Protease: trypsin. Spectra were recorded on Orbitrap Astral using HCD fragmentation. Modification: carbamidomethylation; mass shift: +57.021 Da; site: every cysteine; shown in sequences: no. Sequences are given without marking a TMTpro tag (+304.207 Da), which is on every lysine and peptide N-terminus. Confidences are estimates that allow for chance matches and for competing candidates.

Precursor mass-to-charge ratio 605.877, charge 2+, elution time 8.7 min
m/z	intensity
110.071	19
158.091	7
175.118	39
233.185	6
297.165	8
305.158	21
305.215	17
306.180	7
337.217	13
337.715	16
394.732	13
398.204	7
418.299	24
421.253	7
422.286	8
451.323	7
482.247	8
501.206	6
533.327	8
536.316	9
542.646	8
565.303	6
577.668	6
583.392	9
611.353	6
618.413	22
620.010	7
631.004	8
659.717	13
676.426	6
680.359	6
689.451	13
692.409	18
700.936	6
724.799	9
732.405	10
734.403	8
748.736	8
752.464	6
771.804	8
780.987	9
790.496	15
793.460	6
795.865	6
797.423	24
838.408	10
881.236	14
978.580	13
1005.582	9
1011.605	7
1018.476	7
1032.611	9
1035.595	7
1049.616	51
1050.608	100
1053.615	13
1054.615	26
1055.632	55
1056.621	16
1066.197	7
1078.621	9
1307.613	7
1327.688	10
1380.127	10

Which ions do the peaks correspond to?
y1	175.118
y3	421.253
y6	692.409
y7	793.460
b1	418.299
b3	618.413
b4	689.451
b5	790.496
y1-NH3	158.091
y2-NH3	305.158
whole tag	305.215

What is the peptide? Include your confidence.
LTVATVFR (99%)

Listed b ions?
b1, b3, b4 and b5.

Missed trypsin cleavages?
There are none.

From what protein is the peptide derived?
Tubulin beta-3 chain (TUBB3, Q13509), residues 311 to 318; the same sequence is also encoded elsewhere (other genes: 1).

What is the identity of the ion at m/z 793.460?
Assignment for m/z 793.460: y7, i.e. the last 7 residues (TVATVFR), charge 1+.